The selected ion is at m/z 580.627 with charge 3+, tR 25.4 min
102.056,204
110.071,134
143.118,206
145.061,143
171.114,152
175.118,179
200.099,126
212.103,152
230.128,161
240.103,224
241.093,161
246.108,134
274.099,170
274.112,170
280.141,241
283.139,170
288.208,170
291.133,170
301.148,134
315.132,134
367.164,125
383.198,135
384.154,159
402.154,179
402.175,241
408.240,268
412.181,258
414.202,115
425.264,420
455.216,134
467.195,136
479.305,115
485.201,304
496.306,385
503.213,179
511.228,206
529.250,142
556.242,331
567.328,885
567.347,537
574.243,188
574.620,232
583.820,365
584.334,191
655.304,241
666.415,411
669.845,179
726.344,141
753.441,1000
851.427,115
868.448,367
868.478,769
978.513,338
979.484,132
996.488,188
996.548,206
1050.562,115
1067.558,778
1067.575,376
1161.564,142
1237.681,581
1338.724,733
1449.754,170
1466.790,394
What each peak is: y1 +R at 175.118, y2 +L at 288.208, y3 +H at 425.264, y4 +A at 496.306, y5 +A at 567.328, y6 +V at 666.415, y7 +S at 753.441, y8 +D at 868.478, y9 +Q at 996.548, y10 +A at 1067.558, y11^2 +V at 583.820, y12 +A at 1237.681, y13 +T at 1338.724, y14 +Q at 1466.790, b2 +SG at 145.061, b3 +E at 274.099, b5 +QT at 503.213, b6 +A at 574.243, y3-NH3 at 408.240, y8-NH3 at 851.427, y9-H2O at 978.513, y9-NH3 at 979.484, y14-NH3 at 1449.754, b4-H2O at 384.154, b5-H2O at 485.201, b6-H2O at 556.242, b7-H2O at 655.304, b8-H2O at 726.344, a3 at 246.108, prec-H2O^3 at 574.620, int(AV-CO) at 143.118, int(AV) at 171.114, int(AAH) at 280.141, int(GEQ) at 315.132, int(VAQD) at 414.202, imm. E at 102.056, imm. H at 110.071
Best hit: SGEQTAVAQDSVAAHLR
How sure: 99%
PTMs: none | Formula: C71H118N24O27 | Calculated monoisotopic mass: 1738.8598 Da | Intensity explained: 69% | Bond coverage: 15 of 16 | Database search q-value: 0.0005 | Source protein: Histidine--tRNA ligase (hisS, P60908) | Taxon: Escherichia coli | Residues the ladder does not order: S1-G2

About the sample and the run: The protease here was trypsin. The spectra were recorded on TripleTOF 5600.